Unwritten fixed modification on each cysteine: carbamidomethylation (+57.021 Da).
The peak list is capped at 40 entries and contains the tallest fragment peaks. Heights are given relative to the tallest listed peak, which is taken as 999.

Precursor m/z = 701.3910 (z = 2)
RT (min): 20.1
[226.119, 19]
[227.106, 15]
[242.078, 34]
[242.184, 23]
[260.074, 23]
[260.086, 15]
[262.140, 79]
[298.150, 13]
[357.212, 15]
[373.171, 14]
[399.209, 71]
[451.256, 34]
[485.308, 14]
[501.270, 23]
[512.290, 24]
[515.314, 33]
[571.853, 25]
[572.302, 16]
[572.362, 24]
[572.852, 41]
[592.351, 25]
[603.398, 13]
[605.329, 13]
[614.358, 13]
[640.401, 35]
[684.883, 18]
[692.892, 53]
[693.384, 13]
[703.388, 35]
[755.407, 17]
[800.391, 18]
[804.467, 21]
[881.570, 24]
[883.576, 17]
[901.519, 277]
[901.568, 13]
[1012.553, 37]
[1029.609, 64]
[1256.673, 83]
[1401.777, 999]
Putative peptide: GSDLKPAMVIKDK (confidence 0.99)
PTMs: none
Theoretical neutral mass: 1400.7697 Da
Bonds covered: 7 of 12
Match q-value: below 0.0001
Neutral mass: 1400.767 Da
Residues the ladder does not order: G1-D3, A7-M8, V9-I10, D12-K13
What each peak is:
1401.777 parent
901.519 y8
262.140 y2
399.209 internal PAMV
1029.609 y9
692.892 parent-NH3++
1012.553 b10
242.078 b3-H2O
451.256 y8++
515.314 y9++
571.853 y10++
512.290 internal PAMVI
501.270 b5
804.467 y7
800.391 b8
260.086 b3
357.212 internal DLK
485.308 y4-H2O
373.171 b4

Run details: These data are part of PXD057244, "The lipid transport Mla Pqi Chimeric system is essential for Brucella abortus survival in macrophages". Source species: Brucella abortus. Experimental condition: material: cell lysate; extract: Strep-tag affinity pull-down of MpcA (MagStrep XT beads). The proteins underwent trypsin digestion. Instrument for these spectra: timsTOF Pro.